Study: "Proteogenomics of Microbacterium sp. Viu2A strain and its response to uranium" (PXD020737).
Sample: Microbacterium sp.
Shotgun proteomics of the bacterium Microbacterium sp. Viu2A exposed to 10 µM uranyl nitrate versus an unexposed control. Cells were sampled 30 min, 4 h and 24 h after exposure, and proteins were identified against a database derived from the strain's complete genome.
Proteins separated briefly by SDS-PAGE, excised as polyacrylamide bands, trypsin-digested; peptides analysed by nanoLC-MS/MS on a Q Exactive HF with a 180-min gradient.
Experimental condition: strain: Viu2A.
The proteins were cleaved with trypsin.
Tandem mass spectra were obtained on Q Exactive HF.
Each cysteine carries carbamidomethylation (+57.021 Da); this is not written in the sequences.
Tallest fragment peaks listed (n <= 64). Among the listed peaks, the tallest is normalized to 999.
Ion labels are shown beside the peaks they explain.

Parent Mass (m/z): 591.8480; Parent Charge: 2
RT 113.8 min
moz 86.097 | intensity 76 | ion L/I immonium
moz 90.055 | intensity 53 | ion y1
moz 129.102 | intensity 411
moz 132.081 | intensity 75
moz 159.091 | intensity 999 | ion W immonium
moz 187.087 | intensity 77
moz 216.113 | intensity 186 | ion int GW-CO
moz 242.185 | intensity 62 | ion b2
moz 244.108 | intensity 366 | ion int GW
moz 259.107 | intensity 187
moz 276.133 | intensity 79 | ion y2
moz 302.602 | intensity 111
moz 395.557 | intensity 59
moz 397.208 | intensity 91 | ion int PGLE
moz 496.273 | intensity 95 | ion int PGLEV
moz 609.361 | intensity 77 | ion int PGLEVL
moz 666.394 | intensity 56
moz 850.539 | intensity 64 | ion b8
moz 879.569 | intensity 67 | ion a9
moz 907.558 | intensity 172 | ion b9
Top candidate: KLPGLEVLGWA
Estimated confidence: 0.90
Lower-ranked matches: none in contention
Modifications: none
Chemical formula: C57H91N13O14
Monoisotopic mass: 1181.6808 Da
Intensity explained: 71%
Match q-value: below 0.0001
Neutral mass: 1181.681 Da
Residues the ladder does not order: K1-L2, P3-L8